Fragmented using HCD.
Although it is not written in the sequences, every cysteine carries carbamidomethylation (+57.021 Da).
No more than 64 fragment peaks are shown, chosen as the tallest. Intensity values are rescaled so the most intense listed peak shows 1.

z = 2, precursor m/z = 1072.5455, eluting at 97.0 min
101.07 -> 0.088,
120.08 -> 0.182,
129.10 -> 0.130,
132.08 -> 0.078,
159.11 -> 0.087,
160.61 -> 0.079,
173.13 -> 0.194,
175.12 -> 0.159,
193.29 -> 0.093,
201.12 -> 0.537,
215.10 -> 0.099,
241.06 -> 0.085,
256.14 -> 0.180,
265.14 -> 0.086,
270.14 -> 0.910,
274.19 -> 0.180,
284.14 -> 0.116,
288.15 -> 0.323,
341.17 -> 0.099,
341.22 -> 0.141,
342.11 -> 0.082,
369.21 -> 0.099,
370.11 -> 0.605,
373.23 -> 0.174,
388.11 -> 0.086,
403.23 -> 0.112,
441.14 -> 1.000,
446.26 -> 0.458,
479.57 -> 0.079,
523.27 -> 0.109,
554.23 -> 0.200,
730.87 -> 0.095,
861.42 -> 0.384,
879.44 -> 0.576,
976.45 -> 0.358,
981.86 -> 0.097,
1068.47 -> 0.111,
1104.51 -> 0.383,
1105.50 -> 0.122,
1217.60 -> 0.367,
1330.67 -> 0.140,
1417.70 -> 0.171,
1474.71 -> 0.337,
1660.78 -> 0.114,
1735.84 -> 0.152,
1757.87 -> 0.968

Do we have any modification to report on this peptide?
None to report.

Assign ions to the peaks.
101.07: imm(Q), 173.13: a2+, 175.12: y1+, 201.12: b2+, 256.14: internal PW-CO, 270.14: b3-H2O+, 274.19: y2+, 284.14: internal PW, 288.15: b3+, 369.21: b4-H2O+, 403.23: y3+, 861.42: y7+, 879.44: y15++, 976.45: y8+, 1104.51: y9+, 1217.60: y10+, 1330.67: y11+, 1417.70: y12+, 1474.71: y13+, 1660.78: y14+, 1757.87: y15+

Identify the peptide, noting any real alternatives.
- SLSVPWGSLLQDNCALEVR (secure, 99%)

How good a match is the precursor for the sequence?
theoretical_mz=1072.5439; error=+1.5 ppm.

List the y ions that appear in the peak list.
y1, y2, y3, y7, y8, y9, y10, y11, y12, y13, y14 and y15.

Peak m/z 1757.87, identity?
The ion y15+ accounts for m/z 1757.87: the last 15 residues (PWGSLLQDNCALEVR), charge 1+.

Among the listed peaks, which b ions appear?
b2 and b3.